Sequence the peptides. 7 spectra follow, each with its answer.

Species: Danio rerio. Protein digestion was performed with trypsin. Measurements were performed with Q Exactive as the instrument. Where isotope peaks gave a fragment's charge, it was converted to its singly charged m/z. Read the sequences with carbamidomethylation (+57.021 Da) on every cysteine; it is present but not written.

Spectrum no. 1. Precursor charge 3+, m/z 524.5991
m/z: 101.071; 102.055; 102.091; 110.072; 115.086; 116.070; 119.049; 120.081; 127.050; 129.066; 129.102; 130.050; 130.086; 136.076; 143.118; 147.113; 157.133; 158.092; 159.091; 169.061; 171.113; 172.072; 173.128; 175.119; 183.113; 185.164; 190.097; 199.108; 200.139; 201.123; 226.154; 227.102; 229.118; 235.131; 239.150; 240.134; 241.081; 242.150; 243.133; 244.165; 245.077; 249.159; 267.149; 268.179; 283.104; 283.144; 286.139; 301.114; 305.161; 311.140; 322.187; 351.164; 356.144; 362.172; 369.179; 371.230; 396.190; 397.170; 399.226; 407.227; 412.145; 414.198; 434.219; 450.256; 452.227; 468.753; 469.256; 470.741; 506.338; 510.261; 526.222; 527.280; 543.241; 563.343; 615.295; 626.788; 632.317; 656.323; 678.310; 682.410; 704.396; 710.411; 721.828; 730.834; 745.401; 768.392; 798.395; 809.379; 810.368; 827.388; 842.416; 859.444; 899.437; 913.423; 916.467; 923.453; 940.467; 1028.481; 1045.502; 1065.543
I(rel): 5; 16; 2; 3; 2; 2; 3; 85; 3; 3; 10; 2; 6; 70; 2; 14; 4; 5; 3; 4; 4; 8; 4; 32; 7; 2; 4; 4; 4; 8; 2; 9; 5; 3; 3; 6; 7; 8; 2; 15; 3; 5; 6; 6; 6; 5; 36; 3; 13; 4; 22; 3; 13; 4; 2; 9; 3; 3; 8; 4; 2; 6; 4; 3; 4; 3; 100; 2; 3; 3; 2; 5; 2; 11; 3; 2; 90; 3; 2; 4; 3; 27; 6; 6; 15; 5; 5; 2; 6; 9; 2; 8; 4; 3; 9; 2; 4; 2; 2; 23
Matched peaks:
y3: 469.256
y4: 632.317
immonium F: 120.081
immonium Y: 136.076
b3: 286.139
y1: 175.119
y2: 322.187
immonium E: 102.055
y5: 745.401
y2-NH3: 305.161
a4: 371.230
y7: 916.467
b8: 827.388
internal-DL-CO: 201.123
y6: 859.444
internal-GN: 172.072
internal-LQ: 242.150
b4: 399.226
internal-GDLQ: 414.198
b8-NH3: 810.368
internal-EGN-H2O: 283.104
immonium Q: 101.071
b5: 527.280
internal-DL: 229.118
internal-YF-CO: 283.144
y1-NH3: 158.092
y3-NH3: 452.227
b2: 171.113
y7-NH3: 899.437
internal-YF: 311.140
b9: 940.467
y3^2+: 235.131
b6: 656.323
y4-NH3: 615.295
internal-EGN: 301.114
y8-NH3: 1028.481
y8: 1045.502
a2: 143.118
y6-NH3: 842.416
b9-NH3: 923.453
b8-H2O: 809.379
Leading candidate: IGDLQEGNLYFFR
Confidence: 0.99
Cleavages seen: 11 of 12
Source protein: Titin isoform X1 (ttn.2, A0AC58GHF7)
Residues whose order the peaks leave open: I1-G2

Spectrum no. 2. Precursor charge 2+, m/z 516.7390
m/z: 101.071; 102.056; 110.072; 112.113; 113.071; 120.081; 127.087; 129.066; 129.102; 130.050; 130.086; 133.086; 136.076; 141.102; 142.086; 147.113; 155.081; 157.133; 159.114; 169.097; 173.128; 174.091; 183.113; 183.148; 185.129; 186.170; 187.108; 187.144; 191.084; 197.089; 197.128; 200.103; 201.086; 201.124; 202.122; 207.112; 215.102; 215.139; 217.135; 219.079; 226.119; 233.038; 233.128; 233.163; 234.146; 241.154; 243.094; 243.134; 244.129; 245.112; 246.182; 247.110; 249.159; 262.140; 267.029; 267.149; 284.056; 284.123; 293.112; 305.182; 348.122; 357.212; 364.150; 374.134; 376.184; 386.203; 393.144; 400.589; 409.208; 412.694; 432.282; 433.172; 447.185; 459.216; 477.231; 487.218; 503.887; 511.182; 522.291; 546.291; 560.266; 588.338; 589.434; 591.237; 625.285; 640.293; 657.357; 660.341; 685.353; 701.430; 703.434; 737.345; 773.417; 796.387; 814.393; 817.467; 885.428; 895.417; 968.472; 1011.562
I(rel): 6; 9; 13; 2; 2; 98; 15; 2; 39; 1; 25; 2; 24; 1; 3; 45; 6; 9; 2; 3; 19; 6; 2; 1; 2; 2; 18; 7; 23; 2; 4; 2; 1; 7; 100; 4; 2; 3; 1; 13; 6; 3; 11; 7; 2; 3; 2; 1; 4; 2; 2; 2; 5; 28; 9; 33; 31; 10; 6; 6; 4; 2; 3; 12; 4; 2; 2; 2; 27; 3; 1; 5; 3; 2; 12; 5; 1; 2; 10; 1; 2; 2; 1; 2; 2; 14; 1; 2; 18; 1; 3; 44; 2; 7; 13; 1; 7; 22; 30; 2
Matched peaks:
immonium F: 120.081
y1: 147.113
y1-H2O: 129.102
y2: 262.140
y3: 409.208
y1-NH3: 130.086
immonium Y: 136.076
a2: 191.084
y5: 685.353
b2: 219.079
y6: 814.393
internal-AEYL: 477.231
b3-CH4SO: 284.123
y4: 522.291
immonium E: 102.056
y6-H2O: 796.387
y7: 885.428
b2-CH4SO: 155.081
internal-LFD: 376.184
y2-H2O: 244.129
b3: 348.122
internal-AEY: 364.150
b4-CH4SO: 447.185
y2-NH3: 245.112
b5-CH4SO: 560.266
b4: 511.182
Leading candidate: M[Oxidation]AEYLFDK
Confidence: 0.99
Cleavages seen: 7 of 7
Residues whose order the peaks leave open: none

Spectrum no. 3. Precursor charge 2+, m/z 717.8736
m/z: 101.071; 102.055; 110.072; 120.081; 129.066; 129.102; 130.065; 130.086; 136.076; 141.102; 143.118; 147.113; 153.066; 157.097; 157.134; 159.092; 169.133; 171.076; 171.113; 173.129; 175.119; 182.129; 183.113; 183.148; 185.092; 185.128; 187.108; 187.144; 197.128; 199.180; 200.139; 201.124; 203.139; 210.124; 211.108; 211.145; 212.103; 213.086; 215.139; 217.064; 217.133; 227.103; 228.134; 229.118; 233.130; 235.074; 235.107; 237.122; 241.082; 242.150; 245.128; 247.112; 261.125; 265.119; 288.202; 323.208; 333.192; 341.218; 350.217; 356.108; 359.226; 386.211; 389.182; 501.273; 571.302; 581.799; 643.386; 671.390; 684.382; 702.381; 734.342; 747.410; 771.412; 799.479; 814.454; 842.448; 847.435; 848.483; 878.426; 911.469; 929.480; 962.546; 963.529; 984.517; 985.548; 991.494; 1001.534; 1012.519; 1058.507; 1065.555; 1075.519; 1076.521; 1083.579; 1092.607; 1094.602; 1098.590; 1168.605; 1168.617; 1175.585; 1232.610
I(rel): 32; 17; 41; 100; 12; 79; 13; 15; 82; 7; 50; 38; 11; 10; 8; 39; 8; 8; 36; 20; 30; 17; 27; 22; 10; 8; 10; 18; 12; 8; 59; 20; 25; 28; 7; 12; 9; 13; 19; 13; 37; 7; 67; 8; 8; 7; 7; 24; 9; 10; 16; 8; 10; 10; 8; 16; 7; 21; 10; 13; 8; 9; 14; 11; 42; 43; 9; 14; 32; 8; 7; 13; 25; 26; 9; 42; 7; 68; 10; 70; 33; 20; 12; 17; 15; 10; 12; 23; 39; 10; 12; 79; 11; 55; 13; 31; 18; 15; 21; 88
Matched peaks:
b11: 1232.610
b9: 1076.521
b8-H2O: 911.469
b4: 571.302
b7: 842.448
b9-H2O: 1058.507
immonium W: 159.092
b8: 929.480
b5: 684.382
b6: 771.412
y2: 203.139
b9-CH4SO: 1012.519
y4-H2O: 341.218
b10: 1175.585
b11-CH4SO: 1168.605
y3-H2O: 242.150
b6^2+: 386.211
a7: 814.454
y4: 359.226
y2-H2O: 185.128
Leading candidate: RLWDLSASM[Oxidation]VGLA
Confidence: 0.99
Cleavages seen: 8 of 12
Source protein: Uncharacterized protein isoform X1 (si:ch211-107o10.3, A0A8M2BG52)
Residues whose order the peaks leave open: R1-D4, L12-A13

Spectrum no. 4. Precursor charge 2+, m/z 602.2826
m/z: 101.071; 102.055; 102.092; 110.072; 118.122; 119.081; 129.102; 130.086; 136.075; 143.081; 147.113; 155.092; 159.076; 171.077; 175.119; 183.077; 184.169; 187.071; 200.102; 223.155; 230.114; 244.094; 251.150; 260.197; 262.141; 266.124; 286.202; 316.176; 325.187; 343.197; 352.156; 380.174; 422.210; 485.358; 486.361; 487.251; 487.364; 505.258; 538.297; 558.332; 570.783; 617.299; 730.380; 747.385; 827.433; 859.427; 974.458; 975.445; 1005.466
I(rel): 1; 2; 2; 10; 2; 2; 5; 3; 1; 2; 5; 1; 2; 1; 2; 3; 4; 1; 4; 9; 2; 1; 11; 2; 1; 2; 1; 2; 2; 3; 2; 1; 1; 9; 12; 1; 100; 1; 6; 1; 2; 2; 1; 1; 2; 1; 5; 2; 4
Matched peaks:
y8: 974.458
y1: 175.119
immonium E: 102.055
y5: 617.299
b2: 230.114
y6: 730.380
y7: 859.427
immonium Q: 101.071
Leading candidate: TQDEINAEQR
Confidence: 0.90
Cleavages seen: 5 of 9
Source protein: Unique cartilage matrix-associated protein (ucma, Q6NWB6)
Residues whose order the peaks leave open: T1-Q2, N6-Q9

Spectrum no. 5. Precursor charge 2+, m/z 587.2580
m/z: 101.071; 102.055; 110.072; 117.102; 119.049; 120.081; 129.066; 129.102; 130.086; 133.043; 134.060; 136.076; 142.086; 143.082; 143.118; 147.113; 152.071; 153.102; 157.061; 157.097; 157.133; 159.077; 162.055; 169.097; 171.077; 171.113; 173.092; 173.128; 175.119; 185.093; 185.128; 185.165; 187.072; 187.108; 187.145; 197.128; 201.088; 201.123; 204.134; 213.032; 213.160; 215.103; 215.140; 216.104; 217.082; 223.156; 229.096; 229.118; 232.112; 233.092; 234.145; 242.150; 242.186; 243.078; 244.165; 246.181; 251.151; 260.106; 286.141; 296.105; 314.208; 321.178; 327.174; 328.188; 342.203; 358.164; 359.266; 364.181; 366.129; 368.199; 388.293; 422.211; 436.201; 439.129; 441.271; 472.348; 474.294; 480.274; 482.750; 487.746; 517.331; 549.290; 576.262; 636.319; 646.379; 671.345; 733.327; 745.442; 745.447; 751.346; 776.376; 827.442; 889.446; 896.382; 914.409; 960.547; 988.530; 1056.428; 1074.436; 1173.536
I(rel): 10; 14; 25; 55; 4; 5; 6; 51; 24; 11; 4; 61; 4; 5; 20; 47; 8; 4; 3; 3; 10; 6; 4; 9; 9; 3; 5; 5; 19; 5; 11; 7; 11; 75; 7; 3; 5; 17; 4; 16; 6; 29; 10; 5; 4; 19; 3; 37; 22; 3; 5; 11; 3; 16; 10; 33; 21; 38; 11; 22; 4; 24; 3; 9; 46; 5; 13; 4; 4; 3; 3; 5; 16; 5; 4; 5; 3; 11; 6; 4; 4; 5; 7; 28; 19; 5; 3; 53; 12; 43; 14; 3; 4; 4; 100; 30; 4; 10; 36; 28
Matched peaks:
y8: 914.409
immonium Y: 136.076
y1-H2O: 129.102
y1: 147.113
y7: 751.346
b2: 260.106
y9: 1074.436
y6: 636.319
y1-NH3: 130.086
y3: 321.178
a2: 232.112
y4: 436.201
immonium C(cam): 133.043
y9-H2O: 1056.428
y2: 234.145
internal-CYD: 439.129
y5: 549.290
internal-YDS: 366.129
y7-H2O: 733.327
Leading candidate: VCYDSLDSSK
Confidence: 0.99
Cleavages seen: 9 of 9
Source protein: Peripherin-2 (prph2a, Q66HW7)
Residues whose order the peaks leave open: none

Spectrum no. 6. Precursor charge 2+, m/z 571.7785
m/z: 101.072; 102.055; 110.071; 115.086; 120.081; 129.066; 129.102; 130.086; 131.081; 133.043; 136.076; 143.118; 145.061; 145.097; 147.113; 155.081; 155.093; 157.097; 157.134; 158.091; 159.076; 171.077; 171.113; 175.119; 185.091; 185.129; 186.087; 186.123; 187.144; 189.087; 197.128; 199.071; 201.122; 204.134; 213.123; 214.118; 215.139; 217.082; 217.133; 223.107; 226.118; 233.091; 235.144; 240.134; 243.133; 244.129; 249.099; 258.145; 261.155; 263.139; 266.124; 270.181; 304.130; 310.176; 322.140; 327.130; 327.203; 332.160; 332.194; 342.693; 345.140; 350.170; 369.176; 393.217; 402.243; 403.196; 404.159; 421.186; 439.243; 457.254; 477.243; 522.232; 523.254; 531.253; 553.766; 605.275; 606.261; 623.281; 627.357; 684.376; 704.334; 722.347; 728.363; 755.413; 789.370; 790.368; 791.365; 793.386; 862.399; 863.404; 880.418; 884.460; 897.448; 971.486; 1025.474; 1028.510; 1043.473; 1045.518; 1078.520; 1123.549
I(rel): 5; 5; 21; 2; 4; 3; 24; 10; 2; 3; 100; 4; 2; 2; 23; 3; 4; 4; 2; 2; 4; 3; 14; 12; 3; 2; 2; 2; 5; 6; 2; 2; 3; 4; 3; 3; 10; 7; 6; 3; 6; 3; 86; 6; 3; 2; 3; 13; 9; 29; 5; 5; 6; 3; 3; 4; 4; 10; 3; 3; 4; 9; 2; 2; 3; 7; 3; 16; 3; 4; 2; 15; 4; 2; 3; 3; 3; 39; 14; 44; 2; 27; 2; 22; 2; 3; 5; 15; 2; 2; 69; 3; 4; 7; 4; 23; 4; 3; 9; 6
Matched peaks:
immonium Y: 136.076
a2: 235.144
y8: 880.418
y5: 623.281
b2: 263.139
y6: 722.347
y1-H2O: 129.102
y1: 147.113
y3: 421.186
y4: 522.232
y7: 793.386
internal-AV: 171.113
internal-SAV: 258.145
y1-NH3: 130.086
b3-H2O: 332.160
b3: 350.170
y2: 261.155
b4-H2O: 403.196
internal-SAV-H2O: 240.134
internal-YSA-H2O: 304.130
y9: 1043.473
internal-AV-CO: 143.118
internal-SA: 159.076
y9-H2O: 1025.474
y3-NH3: 404.159
internal-VT: 201.122
immonium C(cam): 133.043
y5-H2O: 605.275
internal-YSA: 322.140
y6-H2O: 704.334
y2-NH3: 244.129
y8-H2O: 862.399
internal-SA-CO: 131.081
Leading candidate: VYSAVTTCNK
Confidence: 0.99
Cleavages seen: 9 of 9
Source protein: Titin isoform X1 (ttn.2, A0AC58GHF7)
Residues whose order the peaks leave open: none

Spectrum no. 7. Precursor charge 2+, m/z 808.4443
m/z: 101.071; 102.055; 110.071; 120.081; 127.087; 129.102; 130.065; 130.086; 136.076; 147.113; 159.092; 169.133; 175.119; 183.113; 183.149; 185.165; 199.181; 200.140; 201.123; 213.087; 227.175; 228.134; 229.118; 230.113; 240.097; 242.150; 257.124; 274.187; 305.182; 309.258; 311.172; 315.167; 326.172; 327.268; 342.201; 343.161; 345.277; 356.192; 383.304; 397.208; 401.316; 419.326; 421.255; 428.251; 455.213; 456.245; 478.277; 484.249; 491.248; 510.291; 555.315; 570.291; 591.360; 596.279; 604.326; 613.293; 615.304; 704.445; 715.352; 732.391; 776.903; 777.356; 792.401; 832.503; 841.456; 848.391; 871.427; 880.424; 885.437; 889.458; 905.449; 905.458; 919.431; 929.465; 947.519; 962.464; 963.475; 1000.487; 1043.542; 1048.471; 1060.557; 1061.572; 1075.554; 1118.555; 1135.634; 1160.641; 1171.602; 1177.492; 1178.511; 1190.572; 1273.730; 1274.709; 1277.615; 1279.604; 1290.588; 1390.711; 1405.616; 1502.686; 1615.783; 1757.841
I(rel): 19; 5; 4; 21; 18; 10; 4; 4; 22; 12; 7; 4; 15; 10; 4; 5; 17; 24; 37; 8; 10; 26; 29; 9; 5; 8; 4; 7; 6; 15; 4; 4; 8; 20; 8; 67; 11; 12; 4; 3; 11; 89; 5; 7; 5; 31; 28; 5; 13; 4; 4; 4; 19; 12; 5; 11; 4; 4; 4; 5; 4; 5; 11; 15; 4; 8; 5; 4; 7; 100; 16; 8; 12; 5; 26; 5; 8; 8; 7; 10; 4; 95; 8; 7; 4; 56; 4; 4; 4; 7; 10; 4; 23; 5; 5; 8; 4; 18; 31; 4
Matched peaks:
y9: 1061.572
b3: 343.161
y10: 1160.641
a2: 201.123
b4: 456.245
b2: 229.118
y4: 478.277
immonium F: 120.081
immonium Q: 101.071
y5: 591.360
y1: 175.119
y7: 832.503
y11: 1273.730
a4: 428.251
y2: 274.187
y3: 421.255
a3: 315.167
b5: 555.315
y6: 704.445
Leading candidate: DLNLVNDQLLGFVR
Confidence: 0.99
Cleavages seen: 11 of 13
Source protein: Sister chromatid cohesion protein PDS5 homolog A (pds5a, A1L1F4)
Residues whose order the peaks leave open: D1-L2, N6-D7